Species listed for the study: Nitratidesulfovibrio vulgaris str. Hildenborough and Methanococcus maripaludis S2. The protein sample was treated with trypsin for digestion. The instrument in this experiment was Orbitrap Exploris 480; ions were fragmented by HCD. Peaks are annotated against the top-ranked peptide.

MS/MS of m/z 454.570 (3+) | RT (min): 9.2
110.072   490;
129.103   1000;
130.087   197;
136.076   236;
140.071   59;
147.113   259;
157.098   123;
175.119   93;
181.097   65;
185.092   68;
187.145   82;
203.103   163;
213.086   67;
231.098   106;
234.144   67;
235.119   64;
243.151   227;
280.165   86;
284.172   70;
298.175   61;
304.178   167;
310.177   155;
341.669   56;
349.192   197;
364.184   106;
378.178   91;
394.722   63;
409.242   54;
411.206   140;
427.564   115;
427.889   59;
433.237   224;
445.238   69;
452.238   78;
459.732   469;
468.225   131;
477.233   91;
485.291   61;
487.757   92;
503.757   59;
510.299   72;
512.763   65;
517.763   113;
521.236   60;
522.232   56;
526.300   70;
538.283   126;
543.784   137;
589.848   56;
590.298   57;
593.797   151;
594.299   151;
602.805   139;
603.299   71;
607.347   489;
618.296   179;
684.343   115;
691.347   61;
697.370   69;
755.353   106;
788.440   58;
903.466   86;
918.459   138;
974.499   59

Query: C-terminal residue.
Residue: lysine (K).

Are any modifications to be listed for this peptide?
Yes, the following: oxidation on M1.

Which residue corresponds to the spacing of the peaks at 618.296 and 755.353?
The peaks are 137.057 apart, matching histidine (H) with residue mass 137.059.

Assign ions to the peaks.
147.11 y1 +K, 310.18 y2 +Y, 409.24 y3 +V, 510.30 y4 +T, 607.35 y5 +P, 304.18 y5++, 543.78 y9++, 618.30 b5, 755.35 b6 +H, 378.18 b6++, 477.23 b8++ +PT, 129.10 y1-H2O, 130.09 y1-NH3, 468.23 b8-H2O++, 517.76 b9-H2O++, 590.30 a5, 433.24 prec-CH4SO+++, 280.17 internal PTV-H2O, 298.18 internal PTV, 110.07 immonium H, 136.08 immonium Y

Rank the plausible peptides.
- M[Oxidation]KDNIHPTVYK, 99%

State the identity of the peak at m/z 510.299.
Peak at m/z 510.299, assigned y4: the last 4 residues (TVYK), charge 1+.

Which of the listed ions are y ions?
y1, y2, y3, y4, y5 and y9.

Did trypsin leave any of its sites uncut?
No cut occurred after K2, so the count is 1.